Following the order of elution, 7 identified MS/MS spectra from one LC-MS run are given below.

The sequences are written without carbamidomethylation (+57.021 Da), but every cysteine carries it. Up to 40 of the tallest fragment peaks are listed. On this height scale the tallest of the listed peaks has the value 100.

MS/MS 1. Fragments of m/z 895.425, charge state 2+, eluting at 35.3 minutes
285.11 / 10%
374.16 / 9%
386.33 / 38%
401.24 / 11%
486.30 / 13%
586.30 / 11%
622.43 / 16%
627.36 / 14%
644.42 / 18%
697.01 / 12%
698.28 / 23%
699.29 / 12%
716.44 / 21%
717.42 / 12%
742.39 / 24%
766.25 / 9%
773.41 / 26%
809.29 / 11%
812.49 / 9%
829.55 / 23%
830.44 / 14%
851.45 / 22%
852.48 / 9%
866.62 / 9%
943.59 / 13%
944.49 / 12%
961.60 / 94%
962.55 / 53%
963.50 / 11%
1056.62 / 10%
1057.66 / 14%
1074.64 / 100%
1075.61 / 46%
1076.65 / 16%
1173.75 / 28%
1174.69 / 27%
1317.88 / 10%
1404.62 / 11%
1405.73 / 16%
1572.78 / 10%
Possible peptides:
1) ISDDGEVLSTENGSPAAK	fairly high, 90%
PTMs: none
Formula: C73H120N20O32
Monoisotopic mass: 1788.8378 Da
Species: Trypanosoma cruzi
Fragment assignments: 386.33 y4, 644.42 y7, 773.41 y8, 961.60 y10, 1074.64 y11, 1173.75 y12, 716.44 b7, 829.55 b8, 1404.62 b14, 1572.78 b16, 627.36 y7-NH3, 943.59 y10-H2O, 1056.62 y11-H2O, 1057.66 y11-NH3, 698.28 b7-H2O, 812.49 b8-NH3, 699.29 b7-H2O iso1, 717.42 b7 iso1, 830.44 b8 iso1, 962.55 y10 iso1, 1075.61 y11 iso1

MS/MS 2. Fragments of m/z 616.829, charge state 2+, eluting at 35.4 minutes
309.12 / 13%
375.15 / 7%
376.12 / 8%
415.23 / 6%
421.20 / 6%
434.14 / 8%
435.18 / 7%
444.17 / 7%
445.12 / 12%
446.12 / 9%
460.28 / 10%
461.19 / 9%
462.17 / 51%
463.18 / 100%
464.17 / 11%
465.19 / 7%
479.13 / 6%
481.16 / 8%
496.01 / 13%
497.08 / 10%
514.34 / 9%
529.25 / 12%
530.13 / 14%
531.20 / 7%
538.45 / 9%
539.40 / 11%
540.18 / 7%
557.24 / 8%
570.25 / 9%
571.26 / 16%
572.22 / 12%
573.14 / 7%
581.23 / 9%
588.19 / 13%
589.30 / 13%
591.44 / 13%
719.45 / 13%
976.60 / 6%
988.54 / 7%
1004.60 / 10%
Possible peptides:
1) VEDAVQPIYAK	fairly high, 90%
PTMs: none
Formula: C56H89N13O18
Monoisotopic mass: 1231.6449 Da
Species: Trypanosoma cruzi
Fragment assignments: 591.44 y5, 719.45 y6, 1004.60 y9, 415.23 b4, 514.34 b5

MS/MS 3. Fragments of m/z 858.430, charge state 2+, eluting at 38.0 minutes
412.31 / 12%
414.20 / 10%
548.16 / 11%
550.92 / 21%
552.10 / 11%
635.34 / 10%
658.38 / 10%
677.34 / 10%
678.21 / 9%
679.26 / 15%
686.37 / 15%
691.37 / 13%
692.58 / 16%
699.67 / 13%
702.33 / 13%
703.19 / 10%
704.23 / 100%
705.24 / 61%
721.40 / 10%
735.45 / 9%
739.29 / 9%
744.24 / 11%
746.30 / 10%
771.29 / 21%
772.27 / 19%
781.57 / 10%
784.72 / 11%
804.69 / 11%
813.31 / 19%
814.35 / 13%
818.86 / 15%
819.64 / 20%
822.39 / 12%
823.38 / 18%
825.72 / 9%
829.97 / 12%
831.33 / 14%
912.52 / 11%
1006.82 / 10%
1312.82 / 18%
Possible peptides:
1) (+42.01)-STAPVREELTGETQR	fairly high, 90%
PTMs: acetylation on the N-terminus
Formula: C70H118N22O28
Monoisotopic mass: 1714.8486 Da
Species: Trypanosoma cruzi
Fragment assignments: 691.37 y6, 804.69 y7, 912.52 b8, 1312.82 b12

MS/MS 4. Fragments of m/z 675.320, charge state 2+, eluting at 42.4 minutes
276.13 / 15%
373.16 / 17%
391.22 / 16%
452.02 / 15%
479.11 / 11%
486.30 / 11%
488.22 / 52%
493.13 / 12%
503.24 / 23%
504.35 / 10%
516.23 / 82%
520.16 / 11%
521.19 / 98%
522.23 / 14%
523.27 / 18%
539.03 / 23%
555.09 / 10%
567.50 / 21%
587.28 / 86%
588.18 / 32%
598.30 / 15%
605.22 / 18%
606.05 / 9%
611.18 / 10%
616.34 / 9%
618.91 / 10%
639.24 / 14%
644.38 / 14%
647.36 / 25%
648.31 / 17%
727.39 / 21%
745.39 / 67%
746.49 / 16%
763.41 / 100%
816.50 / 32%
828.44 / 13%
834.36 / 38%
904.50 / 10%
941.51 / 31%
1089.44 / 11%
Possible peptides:
1) (-17.03)-QSGPYAGTTIDTR	high, 99%
PTMs: cyclisation to pyroglutamate on the N-terminus
Formula: C57H88N16O22
Monoisotopic mass: 1348.6259 Da
Species: Trypanosoma cruzi
Fragment assignments: 276.13 y2, 391.22 y3, 605.22 y5, 763.41 y7, 834.36 y8, 516.23 b5, 587.28 b6, 644.38 b7, 745.39 b8, 486.30 y4-H2O, 727.39 b8-H2O, 828.44 b9-H2O, 941.51 b10-H2O, 488.22 a5, 616.34 a7, 373.16 y3-H2O or y7-H2O^2+, 588.18 b6 iso1, 606.05 y5 iso1, 746.49 b8 iso1

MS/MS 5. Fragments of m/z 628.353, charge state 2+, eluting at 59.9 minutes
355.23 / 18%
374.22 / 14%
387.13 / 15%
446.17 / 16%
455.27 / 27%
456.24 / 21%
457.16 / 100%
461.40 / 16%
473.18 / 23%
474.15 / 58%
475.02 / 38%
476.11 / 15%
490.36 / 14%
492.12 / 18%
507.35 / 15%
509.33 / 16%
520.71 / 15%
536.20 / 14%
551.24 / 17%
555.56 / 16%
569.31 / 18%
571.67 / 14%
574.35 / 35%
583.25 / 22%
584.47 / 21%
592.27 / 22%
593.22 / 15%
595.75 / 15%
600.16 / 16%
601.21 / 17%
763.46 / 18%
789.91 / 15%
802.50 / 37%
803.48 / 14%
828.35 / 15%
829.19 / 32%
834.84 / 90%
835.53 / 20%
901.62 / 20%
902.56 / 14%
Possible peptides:
1) VGVVVDIIDGNR	fairly high, 90%
PTMs: none
Formula: C54H94N16O18
Monoisotopic mass: 1254.6932 Da
Species: Trypanosoma cruzi
Fragment assignments: 461.40 y4, 574.35 y5, 802.50 y7, 901.62 y8, 355.23 b4, 569.31 b6, 803.48 y7 iso1, 902.56 y8 iso1

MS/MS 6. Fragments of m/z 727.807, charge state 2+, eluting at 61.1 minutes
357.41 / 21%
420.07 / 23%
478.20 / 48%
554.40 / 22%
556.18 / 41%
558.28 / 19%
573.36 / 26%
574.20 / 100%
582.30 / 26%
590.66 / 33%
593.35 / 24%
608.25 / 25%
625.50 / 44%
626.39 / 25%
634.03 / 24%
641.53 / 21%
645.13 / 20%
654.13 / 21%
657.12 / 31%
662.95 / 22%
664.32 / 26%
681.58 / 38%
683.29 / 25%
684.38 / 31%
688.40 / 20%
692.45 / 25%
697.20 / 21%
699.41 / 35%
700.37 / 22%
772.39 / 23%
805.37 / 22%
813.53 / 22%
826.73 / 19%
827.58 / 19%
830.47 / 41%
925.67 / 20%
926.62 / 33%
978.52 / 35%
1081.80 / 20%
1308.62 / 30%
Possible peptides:
1) IGADPDNFFSGGEE	fairly high, 90%
PTMs: none
Formula: C63H87N15O25
Monoisotopic mass: 1453.5998 Da
Species: Trypanosoma cruzi
Fragment assignments: 478.20 y5, 625.50 y6, 772.39 y7, 357.41 b4, 683.29 b7, 830.47 b8, 608.25 y6-NH3

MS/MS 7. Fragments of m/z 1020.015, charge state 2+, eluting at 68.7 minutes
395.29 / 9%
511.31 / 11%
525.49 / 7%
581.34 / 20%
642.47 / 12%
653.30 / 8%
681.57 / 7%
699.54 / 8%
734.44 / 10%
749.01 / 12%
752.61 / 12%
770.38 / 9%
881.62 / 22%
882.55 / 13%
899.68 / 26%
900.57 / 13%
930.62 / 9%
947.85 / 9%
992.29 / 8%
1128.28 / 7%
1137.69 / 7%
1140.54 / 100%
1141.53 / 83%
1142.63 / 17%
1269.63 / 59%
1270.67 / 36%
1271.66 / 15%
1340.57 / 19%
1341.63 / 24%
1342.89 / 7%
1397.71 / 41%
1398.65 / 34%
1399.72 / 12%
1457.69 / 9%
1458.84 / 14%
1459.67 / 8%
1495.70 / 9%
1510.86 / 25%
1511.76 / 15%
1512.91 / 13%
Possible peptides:
1) AAVTSVLGAEPIDAYWYGR	fairly high, 90%
PTMs: none
Formula: C94H139N23O28
Monoisotopic mass: 2038.0160 Da
Species: Trypanosoma cruzi
Fragment assignments: 395.29 y3, 581.34 y4, 930.62 y7, 1140.54 y9, 1269.63 y10, 1340.57 y11, 1397.71 y12, 1510.86 y13, 642.47 b7, 770.38 b9, 1458.84 b15, 511.31 b6-H2O, 681.57 b8-H2O, 881.62 b10-H2O, 699.54 b8 or y12^2+, 899.68 y16^2+ or b10, 882.55 b10-H2O iso1, 1141.53 y9 iso1, 1270.67 y10 iso1, 1398.65 y12 iso1, 1459.67 b15 iso1, 1511.76 y13 iso1

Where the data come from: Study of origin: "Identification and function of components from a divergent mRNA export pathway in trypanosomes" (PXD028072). Origin (species): Trypanosoma cruzi Dm28c. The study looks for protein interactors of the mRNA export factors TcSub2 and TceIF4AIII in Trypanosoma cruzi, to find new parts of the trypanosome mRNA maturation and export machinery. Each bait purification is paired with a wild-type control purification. Conditions of this sample: strain: Dm28c; treatment: pull-down bait TceIF4AIII. Enzymatic digestion was performed using trypsin. Analysis was carried out on LTQ Orbitrap XL ETD. Fragment m/z values are accurate only to about 0.5.